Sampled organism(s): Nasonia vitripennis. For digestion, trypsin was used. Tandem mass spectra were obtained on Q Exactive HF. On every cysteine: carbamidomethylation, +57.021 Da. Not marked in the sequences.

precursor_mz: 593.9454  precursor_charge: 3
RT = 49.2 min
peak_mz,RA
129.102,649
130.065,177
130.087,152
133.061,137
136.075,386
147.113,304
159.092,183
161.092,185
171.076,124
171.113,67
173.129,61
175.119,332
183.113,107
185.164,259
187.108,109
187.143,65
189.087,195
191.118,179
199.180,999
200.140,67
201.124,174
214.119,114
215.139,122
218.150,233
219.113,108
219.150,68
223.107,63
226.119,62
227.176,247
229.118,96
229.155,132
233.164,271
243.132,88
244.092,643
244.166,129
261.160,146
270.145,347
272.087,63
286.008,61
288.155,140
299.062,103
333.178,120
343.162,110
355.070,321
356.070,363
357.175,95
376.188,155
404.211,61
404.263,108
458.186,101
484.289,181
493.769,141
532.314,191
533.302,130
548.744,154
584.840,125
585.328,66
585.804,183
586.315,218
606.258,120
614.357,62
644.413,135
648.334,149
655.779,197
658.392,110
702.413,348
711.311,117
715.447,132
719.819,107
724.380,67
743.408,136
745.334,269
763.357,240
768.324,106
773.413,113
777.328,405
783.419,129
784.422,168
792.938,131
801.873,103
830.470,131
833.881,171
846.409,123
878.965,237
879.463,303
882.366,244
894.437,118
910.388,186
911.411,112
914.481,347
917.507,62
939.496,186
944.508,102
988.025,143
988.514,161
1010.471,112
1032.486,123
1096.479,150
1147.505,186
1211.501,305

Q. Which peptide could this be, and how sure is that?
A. ILDQVDWM[Oxidation]DDETRK
Estimated confidence: very high, 99%

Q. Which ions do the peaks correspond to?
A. 129.10 [y1-H2O], 130.09 [y1-NH3], 147.11 [y1], 159.09 [imm. W], 199.18 [a2], 227.18 [b2], 343.16 [int(DQV)], 357.18 [int(LDQ)], 404.26 [y3], 458.19 [int(DQVD)], 533.30 [y4], 548.74 [y8++], 606.26 [y9++], 648.33 [y5], 655.78 [y10++], 711.31 [y11-NH3++], 719.82 [y11++], 745.33 [y6-H2O], 763.36 [y6], 768.32 [y12-H2O++], 777.33 [y12++], 801.87 [y13-CH4SO++], 833.88 [y13++], 910.39 [y7], 1096.48 [y8], 1147.51 [y9-CH4SO], 1211.50 [y9]

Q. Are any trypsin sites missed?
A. 1, C-terminal to R13.

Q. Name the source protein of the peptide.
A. Neprilysin-2 (100115299, A0A7M7H5N6), residues 534 to 547.

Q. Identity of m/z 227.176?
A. m/z 227.176 is b2: the first 2 residues (IL), charge 1+.

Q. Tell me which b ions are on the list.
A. b2.